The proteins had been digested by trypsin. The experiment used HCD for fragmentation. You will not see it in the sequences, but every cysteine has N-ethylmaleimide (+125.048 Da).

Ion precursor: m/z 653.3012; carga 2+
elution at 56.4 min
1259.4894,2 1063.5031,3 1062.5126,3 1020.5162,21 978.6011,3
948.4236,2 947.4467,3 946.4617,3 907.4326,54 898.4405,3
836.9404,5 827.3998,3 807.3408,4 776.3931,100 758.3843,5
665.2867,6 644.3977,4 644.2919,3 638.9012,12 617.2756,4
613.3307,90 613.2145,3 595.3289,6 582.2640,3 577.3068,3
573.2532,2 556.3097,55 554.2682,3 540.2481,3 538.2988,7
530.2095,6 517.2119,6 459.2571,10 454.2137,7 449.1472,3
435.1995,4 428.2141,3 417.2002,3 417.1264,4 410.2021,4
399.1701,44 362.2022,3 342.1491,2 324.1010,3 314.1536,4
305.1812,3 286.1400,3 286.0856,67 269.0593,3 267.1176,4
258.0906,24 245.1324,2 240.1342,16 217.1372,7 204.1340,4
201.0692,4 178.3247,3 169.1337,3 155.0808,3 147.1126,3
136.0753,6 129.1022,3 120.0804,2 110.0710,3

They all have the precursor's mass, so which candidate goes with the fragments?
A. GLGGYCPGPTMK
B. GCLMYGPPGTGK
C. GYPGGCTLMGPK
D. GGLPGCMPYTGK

Chosen: B (GCLMYGPPGTGK).

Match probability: 99%
Ions assigned:
129.1022 y(1)-H2O
136.0753 imm(Y)
147.1126 y(1)
155.0808 internal-GP
204.1340 y(2)
217.1372 internal-LM-CO
245.1324 internal-LM
258.0906 a(2)
286.0856 b(2)
305.1812 y(3)
314.1536 internal-CL-CO
342.1491 internal-CL
362.2022 y(4)
399.1701 b(3)
410.2021 internal-PPGTG
459.2571 y(5)
530.2095 b(4)
538.2988 y(6)-H2O
556.3097 y(6)
613.3307 y(7)
644.2919 parent-H2O^2+
758.3843 y(8)-H2O
776.3931 y(8)
907.4326 y(9)
1020.5162 y(10)